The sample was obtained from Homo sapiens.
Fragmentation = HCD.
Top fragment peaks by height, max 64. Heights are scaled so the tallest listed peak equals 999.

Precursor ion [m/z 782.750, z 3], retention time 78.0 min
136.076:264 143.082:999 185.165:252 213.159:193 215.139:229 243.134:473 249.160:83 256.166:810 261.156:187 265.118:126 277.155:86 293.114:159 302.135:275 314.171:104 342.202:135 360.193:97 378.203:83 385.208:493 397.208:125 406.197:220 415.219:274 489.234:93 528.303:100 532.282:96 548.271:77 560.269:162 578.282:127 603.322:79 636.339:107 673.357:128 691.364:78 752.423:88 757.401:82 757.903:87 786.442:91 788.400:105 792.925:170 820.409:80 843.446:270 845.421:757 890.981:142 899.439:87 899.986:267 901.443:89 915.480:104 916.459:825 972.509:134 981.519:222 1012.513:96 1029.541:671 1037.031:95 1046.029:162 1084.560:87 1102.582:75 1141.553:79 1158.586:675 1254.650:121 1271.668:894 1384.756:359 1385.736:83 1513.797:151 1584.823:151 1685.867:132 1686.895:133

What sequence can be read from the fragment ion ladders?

The precursor m/z of 782.750 at charge 3+ translates to a neutral mass of 2345.228 Da.

Start at 19.018 (water plus a proton) and follow the y series from the C-terminus:
y2 261.156: +242.138 = a gap consistent with E + L/I, or K + N
y4 532.282: +271.126 = a gap consistent with D + R
y5 603.322: +71.040 = A
y7 788.400: +185.078 = a gap consistent with A + N, or G + Q
y8 845.421: +57.021 = G
y9 916.459: +71.038 = A
y10 1029.541: +113.082 = L/I
y11 1158.586: +129.045 = E
y12 1271.668: +113.082 = L/I
y13 1384.756: +113.088 = L/I
y14 1513.797: +129.041 = E
y15 1584.823: +71.026 = A
y16 1685.867: +101.044 = T
Step from the final y ion to the whole peptide (MH+): 660.37 = a gap that this step does not resolve

The b series is read from the N-terminus and starts from a proton (1.007):
b? 143.082: +142.075 = tentatively A + A
b? 256.166: +113.084 = L/I
b? 385.208: +129.042 = E
b? 548.271: +163.063 = Y

b 548.271 plus y 1685.867 differs from the neutral mass plus two protons by 113.10 = L/I

Result: <142.075>LEYLTAELLELAG<185.078>A<271.126><242.138>, incomplete where a mass is shown. Any L could be I.

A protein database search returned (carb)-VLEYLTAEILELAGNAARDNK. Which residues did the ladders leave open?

142.075: (carb)-V, 142.074 by calculation
185.078: NA, 185.080 by calculation
271.126: RD, 271.128 by calculation
242.138: NK, 242.138 by calculation
The peptide's calculated mass is 2345.223 Da.

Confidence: confident
Peak labels: 136.076 [imm Y]; 143.082 [b1]; 215.139 [int. LT]; 243.134 [int. LE]; 249.160 [int. YL-CO]; 256.166 [b2]; 261.156 [y2]; 265.118 [int. EY-CO]; 277.155 [int. YL]; 293.114 [int. EY]; 302.135 [int. TAE]; 314.171 [int. AEI]; 360.193 [int. YLT-H2O]; 378.203 [int. YLT]; 385.208 [b3]; 406.197 [int. LEY]; 415.219 [int. LTAE]; 532.282 [y4]; 548.271 [b4]; 603.322 [y5]; 636.339 [y12²⁺]; 757.401 [y14²⁺]; 757.903 [y14²⁺ isotope]; 788.400 [y7]; 792.925 [y15²⁺]; 843.446 [y16²⁺]; 845.421 [y8]; 890.981 [y17-H2O²⁺]; 899.439 [y9-NH3]; 899.986 [y17²⁺]; 916.459 [y9]; 972.509 [y18-H2O²⁺]; 981.519 [y18²⁺]; 1012.513 [y10-NH3]; 1029.541 [y10]; 1037.031 [y19-H2O²⁺]; 1102.582 [y20²⁺]; 1141.553 [y11-NH3]; 1158.586 [y11]; 1254.650 [y12-NH3]; 1271.668 [y12]; 1384.756 [y13]; 1513.797 [y14]; 1584.823 [y15]; 1685.867 [y16]